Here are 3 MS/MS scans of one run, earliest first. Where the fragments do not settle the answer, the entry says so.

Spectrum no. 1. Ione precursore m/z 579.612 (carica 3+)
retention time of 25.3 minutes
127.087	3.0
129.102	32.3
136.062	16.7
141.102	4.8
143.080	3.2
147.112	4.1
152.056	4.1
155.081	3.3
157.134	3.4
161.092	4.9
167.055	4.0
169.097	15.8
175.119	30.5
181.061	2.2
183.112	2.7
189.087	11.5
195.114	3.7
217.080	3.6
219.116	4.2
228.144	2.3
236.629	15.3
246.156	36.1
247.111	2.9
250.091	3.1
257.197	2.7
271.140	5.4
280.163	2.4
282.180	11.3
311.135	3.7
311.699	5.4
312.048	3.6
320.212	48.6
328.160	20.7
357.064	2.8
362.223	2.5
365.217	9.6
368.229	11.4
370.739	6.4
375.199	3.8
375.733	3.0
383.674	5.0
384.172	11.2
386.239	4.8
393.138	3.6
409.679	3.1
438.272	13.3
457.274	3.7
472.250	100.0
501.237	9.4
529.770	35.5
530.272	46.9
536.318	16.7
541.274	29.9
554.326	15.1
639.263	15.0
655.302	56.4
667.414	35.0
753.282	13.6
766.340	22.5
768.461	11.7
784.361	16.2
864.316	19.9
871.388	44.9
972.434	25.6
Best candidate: no peptide assigned
Precursor neutral mass: 1735.814 Da

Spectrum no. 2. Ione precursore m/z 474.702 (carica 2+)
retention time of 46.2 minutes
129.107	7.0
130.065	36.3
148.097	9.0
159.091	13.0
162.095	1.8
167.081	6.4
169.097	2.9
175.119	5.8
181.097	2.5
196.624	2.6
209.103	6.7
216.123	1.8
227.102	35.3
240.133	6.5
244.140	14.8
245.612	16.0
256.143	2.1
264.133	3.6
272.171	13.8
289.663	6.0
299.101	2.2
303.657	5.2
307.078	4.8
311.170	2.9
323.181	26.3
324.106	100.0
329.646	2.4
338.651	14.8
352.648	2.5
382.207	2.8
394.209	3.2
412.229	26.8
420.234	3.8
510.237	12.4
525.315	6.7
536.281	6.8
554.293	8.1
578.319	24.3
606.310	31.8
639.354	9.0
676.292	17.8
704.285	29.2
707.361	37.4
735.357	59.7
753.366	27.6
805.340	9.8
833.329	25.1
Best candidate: no peptide assigned
Precursor neutral mass: 947.389 Da

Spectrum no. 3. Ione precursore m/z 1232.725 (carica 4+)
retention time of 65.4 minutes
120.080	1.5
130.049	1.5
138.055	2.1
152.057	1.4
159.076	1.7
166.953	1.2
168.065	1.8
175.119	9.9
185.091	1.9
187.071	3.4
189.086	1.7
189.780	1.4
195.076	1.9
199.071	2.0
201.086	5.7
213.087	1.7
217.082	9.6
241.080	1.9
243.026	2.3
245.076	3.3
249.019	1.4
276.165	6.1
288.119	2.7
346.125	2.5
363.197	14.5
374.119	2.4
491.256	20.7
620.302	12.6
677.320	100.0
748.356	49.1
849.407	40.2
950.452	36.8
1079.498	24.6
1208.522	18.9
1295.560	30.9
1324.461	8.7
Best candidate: no peptide assigned
Precursor neutral mass: 4926.871 Da

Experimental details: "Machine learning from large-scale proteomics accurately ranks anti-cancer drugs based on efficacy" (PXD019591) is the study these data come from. Source organism: Homo sapiens. Sample details: material: cancer cell line. Cleavage enzyme: trypsin. Which instrument? Q Exactive Plus.